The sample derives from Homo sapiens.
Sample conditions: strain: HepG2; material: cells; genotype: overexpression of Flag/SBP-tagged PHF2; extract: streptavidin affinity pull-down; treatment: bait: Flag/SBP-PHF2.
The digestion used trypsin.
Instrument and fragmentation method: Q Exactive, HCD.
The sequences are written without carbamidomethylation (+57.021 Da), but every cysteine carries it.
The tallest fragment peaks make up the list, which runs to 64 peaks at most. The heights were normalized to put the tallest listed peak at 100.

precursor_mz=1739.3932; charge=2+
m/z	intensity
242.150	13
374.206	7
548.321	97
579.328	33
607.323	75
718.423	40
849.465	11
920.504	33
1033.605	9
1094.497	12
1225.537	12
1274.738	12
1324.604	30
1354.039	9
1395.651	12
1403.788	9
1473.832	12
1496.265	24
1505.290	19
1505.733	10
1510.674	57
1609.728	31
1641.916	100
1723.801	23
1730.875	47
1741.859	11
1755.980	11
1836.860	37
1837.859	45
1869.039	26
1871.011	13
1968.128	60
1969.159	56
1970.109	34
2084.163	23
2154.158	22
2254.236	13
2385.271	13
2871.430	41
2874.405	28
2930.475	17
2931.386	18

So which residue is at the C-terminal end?
R, arginine.

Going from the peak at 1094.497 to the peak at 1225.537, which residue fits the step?
Observed difference: 131.040. Matching residue: methionine (M). Residue mass: 131.040.

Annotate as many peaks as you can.
548.321 [y4] | 718.423 [y6 +GI] | 849.465 [y7 +M] | 920.504 [y8 +A] | 1033.605 [y9 +I] | 1274.738 [y11 +LQ] | 1473.832 [y13 +AQ] | 1641.916 [y15 +PA] | 1869.039 [y17 +NL] | 1968.128 [y18 +V] | 2154.158 [y20 +AD] | 2871.430 [y26] | 242.150 [b2 +LQ] | 607.323 [b5 +VEH] | 1094.497 [b9] | 1225.537 [b10 +M] | 1324.604 [b11 +V] | 1395.651 [b12 +A] | 1510.674 [b13 +D] | 1609.728 [b14 +V] | 1723.801 [b15 +N] | 1836.860 [b16 +L] | 2930.475 [b27] | 1496.265 [y27-NH3++] | 1505.733 [b28-NH3++] | 579.328 [a5] | 1730.875 [precursor-NH3++] | 374.206 [internal PLY] | 1837.859 [b16 isotope]

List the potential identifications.
LQVEHPCTEMVADVNLPAAQLQIAMGIPLYR
Match confidence: confident

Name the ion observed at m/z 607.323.
What appears at m/z 607.323 is b5, namely the first 5 residues (LQVEH), charge 1+.

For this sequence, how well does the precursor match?
theoretical_mz=1739.3882; error=+2.9 ppm.

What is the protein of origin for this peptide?
Acetyl-CoA carboxylase 1 (ACACA, Q13085), residues 442 to 472.